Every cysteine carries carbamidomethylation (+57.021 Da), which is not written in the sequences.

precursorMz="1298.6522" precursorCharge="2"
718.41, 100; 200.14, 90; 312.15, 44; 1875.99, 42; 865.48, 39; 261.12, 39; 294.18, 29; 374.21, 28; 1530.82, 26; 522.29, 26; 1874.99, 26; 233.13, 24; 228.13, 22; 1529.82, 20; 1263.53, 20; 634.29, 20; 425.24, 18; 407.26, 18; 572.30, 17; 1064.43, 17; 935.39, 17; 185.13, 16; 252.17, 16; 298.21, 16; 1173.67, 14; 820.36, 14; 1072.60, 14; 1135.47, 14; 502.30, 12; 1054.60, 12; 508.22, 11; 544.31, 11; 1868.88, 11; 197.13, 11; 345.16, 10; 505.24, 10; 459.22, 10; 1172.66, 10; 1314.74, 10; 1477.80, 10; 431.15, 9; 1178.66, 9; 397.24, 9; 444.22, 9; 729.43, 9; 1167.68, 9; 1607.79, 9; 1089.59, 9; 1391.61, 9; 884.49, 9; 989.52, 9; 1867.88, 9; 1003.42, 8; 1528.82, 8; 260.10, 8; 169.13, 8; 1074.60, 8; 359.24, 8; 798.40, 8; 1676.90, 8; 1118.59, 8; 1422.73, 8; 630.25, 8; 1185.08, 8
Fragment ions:
  294.18 y2 +FK
  407.26 y3 +L
  522.29 y4 +D
  718.41 y6 +PV
  865.48 y7 +F
  1607.79 y13
  1867.88 y15 +ME
  1185.08 y19^2
  228.13 b2 +NI
  729.43 b6
  989.52 b8 +ME
  1089.59 y9-NH3
  200.14 a2
  312.15 PVD internal
  374.21 PYI internal
  425.24 PVDL internal
  431.15 EWD internal
  459.22 FPVD internal
  502.30 IKPY internal
  505.24 PYIM internal
  572.30 PVDLF internal
  634.29 PYIME internal
  820.36 PYIMEW internal
  1868.88 y15 M+1
Peptide call: NIKPYIMEWDEAQIFPVDLFK
How sure: fairly confident, 90%
Modified residues: none
Calculated mass: 2595.3083 Da
Explained intensity: 51%
Backbone bonds with an ion: 8 of 20
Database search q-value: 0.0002
Source protein: Cyclohex-1-ene-1-carbonyl-CoA dehydrogenase (Fjoh_1932, A5FIK9)
Protein's organism: Flavobacterium johnsoniae
Observed mass: 2595.290 Da
Order not fixed by the main ion series: N1-I2, K3-I6, M7-E8, W9-I14, P16-V17, F20-K21
Probable co-eluting peptide: IAIVCYPTFGGSGVVATELGLELAR, 2+, precursor 1297.18. Ions: b2 185.13, b3 298.21, y3 359.24, y10 1072.60, y16 1528.82

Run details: The sample was taken from Flavobacterium johnsoniae UW101. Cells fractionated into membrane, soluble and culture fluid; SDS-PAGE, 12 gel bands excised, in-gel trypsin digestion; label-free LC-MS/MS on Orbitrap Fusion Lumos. Experimental condition: strain: UW101; material: soluble fraction; extract: SDS-PAGE gel bands, trypsin digest. Proteolytic enzyme: trypsin. Acquired on Orbitrap Fusion Lumos.